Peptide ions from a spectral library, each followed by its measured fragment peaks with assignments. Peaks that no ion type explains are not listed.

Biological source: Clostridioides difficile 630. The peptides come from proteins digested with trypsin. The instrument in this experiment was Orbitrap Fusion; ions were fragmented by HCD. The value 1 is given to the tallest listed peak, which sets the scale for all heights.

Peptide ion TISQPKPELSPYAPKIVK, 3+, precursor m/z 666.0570
- 147.113 | 0.074 <y1>;
- 187.144 | 1.000 <a2>;
- 201.123 | 0.050 <internal IS>;
- 215.139 | 0.220 <b2>;
- 216.098 | 0.094 <internal SQ>;
- 226.155 | 0.612 <internal PK>;
- 227.102 | 0.047 <internal PE>;
- 233.128 | 0.104 <internal PY-CO>;
- 246.181 | 0.057 <y2>;
- 261.123 | 0.054 <internal PY>;
- 297.191 | 0.028 <internal APK>;
- 332.161 | 0.035 <internal PYA>;
- 339.239 | 0.103 <internal PKI>;
- 340.186 | 0.053 <internal PEL>;
- 359.266 | 0.038 <y3>;
- 412.218 | 0.032 <b4-H2O>;
- 427.218 | 0.053 <internal PELS>;
- 438.309 | 0.072 <internal PKIV>;
- 452.247 | 0.045 <internal PKPE>;
- 458.287 | 0.190 <y8^2>;
- 501.808 | 0.042 <y9^2>;
- 557.312 | 0.028 <internal PYAPK>;
- 565.335 | 0.084 <internal PKPEL>;
- 584.412 | 0.290 <y5>;
- 652.369 | 0.226 <internal PKPELS>;
- 655.451 | 0.167 <y6>;
- 670.396 | 0.047 <internal PYAPKI>;
- 671.399 | 0.111 <y12^2>;
- 783.974 | 0.078 <y14^2>;
- 818.518 | 0.125 <y7>;
- 839.483 | 0.040 <y15-NH3^2>;
- 881.470 | 0.052 <b8>;
- 891.507 | 0.041 <y16^2>;
- 892.013 | 0.062 <y16^2 iso1>;
- 915.569 | 0.279 <y8>;
- 994.554 | 0.043 <b9>;
- 1002.605 | 0.093 <y9>;
- 1063.577 | 0.061 <b10-H2O>;
- 1081.586 | 0.058 <b10>;
- 1341.777 | 0.203 <y12>;
- 1566.940 | 0.031 <y14>
Posterior probability: 99%